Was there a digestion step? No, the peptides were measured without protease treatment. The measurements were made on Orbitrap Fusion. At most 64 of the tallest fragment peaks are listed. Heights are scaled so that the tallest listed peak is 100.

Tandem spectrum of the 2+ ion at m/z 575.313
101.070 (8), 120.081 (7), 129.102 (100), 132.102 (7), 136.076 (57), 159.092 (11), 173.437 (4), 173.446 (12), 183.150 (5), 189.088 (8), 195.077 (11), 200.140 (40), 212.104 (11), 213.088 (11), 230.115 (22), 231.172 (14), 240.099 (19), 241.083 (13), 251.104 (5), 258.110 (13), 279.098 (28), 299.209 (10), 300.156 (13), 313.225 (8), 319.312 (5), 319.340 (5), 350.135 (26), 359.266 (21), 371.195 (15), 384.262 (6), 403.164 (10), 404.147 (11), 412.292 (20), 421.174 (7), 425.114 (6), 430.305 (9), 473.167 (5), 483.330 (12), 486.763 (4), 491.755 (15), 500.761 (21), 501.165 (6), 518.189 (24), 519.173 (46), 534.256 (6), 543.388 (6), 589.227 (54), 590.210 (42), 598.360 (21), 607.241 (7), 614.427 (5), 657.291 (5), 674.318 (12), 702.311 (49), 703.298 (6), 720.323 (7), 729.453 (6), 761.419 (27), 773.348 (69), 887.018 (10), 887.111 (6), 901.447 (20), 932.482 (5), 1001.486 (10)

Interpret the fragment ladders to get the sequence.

In neutral form, the 2+ precursor at m/z 575.313 has a mass of 1148.611 Da.

Starting from water plus a proton (19.018), the y series reads from the C-terminus:
y1 132.102: +113.084 = L/I
y2 231.172: +99.070 = V
y3 359.266: +128.094 = K
y4 430.305: +71.039 = A
y5 543.388: +113.083 = L/I
y6 614.427: +71.039 = A
y7 729.453: +115.026 = D
Whole peptide (MH+) minus the last y ion: 420.17 = a stretch that the mass alone does not identify

b series, N-terminal end first, starting from the mass of a proton (1.007):
b2 258.110: +257.103 = tentatively A + W, or E + Q, order unknown
b3 421.174: +163.064 = Y
b 607.241: +186.067 = tentatively W, or A + D, or E + G, order unknown
b 720.323: +113.082 = L/I

Putting the steps together: (257.103 Da)YDALAKVL. This is not a full sequence. Leu and Ile weigh the same, so both are written L.

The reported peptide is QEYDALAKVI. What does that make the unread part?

257.103 = QE (calculated 257.101)
Calculated mass 1148.608 Da; observed 1148.611 Da.

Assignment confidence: 0.99
Peak labels: 132.102: y1 +I, 231.172: y2 +V, 359.266: y3 +K, 430.305: y4 +A, 543.388: y5 +L, 614.427: y6 +A, 729.453: y7 +D, 258.110: b2 +QE, 421.174: b3 +Y, 607.241: b5 +DA, 720.323: b6 +L, 412.292: y4-H2O, 240.099: b2-H2O, 241.083: b2-NH3, 403.164: b3-H2O, 404.147: b3-NH3, 518.189: b4-H2O, 519.173: b4-NH3, 589.227: b5-H2O, 590.210: b5-NH3, 702.311: b6-H2O, 703.298: b6-NH3, 773.348: b7-H2O, 901.447: b8-H2O, 500.761: b9-H2O++, 101.070: a1, 230.115: a2, 200.140: int AK, 251.104: int YD-CO, 279.098: int YD, 299.209: int AKV, 300.156: int DAL, 313.225: int LAK, 350.135: int YDA, 371.195: int DALA, 384.262: int ALAK, 136.076: Y immonium